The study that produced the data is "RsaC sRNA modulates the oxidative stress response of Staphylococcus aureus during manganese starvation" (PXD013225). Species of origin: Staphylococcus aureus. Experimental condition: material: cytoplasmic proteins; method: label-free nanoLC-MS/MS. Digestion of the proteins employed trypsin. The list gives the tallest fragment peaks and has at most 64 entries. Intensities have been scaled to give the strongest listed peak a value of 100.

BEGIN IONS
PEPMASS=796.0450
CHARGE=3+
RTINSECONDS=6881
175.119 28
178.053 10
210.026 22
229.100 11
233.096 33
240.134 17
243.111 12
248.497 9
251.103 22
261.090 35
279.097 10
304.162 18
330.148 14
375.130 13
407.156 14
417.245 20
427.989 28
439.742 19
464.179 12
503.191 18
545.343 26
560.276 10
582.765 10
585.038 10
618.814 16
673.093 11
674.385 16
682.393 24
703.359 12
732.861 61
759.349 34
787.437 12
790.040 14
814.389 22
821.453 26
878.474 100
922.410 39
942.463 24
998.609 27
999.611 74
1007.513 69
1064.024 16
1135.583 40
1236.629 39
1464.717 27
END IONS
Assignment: MENQKQYPMTQEGFEKLER [firm, 99%]
Modifications: none | Calculated mass: 2385.1093 Da | Matched intensity: 69% | Bond coverage: 15 of 18 | Protein's organism: Staphylococcus aureus | Precursor neutral mass: 2385.113 Da
Peak assignments:
y1 175.119
int. PM 229.100
a2 233.096
int. NQ 243.111
b2 261.090
y2 304.162
int. PMT 330.148
b3 375.130
y3 417.245
y7(2+) 439.742
b4 503.191
y4 545.343
y10(2+) 618.814
y5 674.385
y12(2+) 732.861
b6 759.349
parent-18(3+) 790.040
y13(2+) 814.389
y6 821.453
y7 878.474
b7 922.410
y15(2+) 942.463
y8 1007.513
y9 1135.583
y10 1236.629
y12 1464.717